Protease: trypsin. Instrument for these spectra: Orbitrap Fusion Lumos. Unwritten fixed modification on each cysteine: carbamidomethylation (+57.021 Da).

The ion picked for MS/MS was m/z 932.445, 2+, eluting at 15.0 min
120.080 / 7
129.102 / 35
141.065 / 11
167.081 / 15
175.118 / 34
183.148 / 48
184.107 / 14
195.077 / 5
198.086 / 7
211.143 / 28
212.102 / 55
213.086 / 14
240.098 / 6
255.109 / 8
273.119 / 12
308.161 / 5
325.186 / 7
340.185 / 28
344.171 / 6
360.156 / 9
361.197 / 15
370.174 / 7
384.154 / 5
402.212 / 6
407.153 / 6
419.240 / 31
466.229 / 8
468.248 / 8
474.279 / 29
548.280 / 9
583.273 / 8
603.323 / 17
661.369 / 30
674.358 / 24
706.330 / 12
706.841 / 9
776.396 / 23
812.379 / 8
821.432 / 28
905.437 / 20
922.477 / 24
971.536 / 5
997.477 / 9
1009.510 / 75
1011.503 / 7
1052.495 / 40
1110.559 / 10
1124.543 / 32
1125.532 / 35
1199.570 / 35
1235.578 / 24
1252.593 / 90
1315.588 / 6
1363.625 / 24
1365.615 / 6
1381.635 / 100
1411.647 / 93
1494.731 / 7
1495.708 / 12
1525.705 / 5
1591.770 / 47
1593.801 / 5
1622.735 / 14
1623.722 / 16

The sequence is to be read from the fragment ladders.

A neutral mass of 1862.875 Da follows from the precursor at m/z 932.445 with charge 2+.

y series, reading in from the C-terminus, initial value water plus a proton (19.018):
y1 175.118: +156.100 = R
y2 361.197: +186.079 = W
y3 474.279: +113.082 = L/I
y4 603.323: +129.044 = E
y5 674.358: +71.035 = A
y6 821.432: +147.074 = F
y7 922.477: +101.045 = T
y8 1009.510: +87.033 = S
y9 1124.543: +115.033 = D
y10 1252.593: +128.050 = Q
y11 1381.635: +129.042 = E
y12 1494.731: +113.096 = L/I
y13 1591.770: +97.039 = P
From the last y ion to the intact peptide (MH+): 272.11 = an unresolved gap

b ions in order from the N-terminus, measured from a proton (1.007):
b 273.119: +272.112 = an unresolved gap
b 370.174: +97.055 = P

That gives [272.112 Da]PLEQDSTFAELWR; these steps do not settle the rest. Any L could be I.

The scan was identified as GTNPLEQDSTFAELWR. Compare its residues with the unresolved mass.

272.112 = GTN (calculated 272.112)
The peptide's calculated mass is 1862.880 Da.

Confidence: 0.99
Peak labels:
| m/z | ion |
|---|---|
| 175.118 | y1 |
| 361.197 | y2 |
| 474.279 | y3 |
| 603.323 | y4 |
| 674.358 | y5 |
| 821.432 | y6 |
| 922.477 | y7 |
| 1009.510 | y8 |
| 1124.543 | y9 |
| 1252.593 | y10 |
| 1381.635 | y11 |
| 1494.731 | y12 |
| 1591.770 | y13 |
| 273.119 | b3 |
| 370.174 | b4 |
| 344.171 | y2-NH3 |
| 1235.578 | y10-NH3 |
| 1363.625 | y11-H2O |
| 141.065 | b2-H2O |
| 255.109 | b3-H2O |
| 466.229 | b5-NH3 |
| 183.148 | internal-PL-CO |
| 184.107 | internal-NP-CO |
| 211.143 | internal-PL |
| 212.102 | internal-NP |
| 325.186 | internal-NPL |
| 340.185 | internal-PLE |
| 468.248 | internal-PLEQ |
| 583.273 | internal-PLEQD |
| 120.080 | immonium F |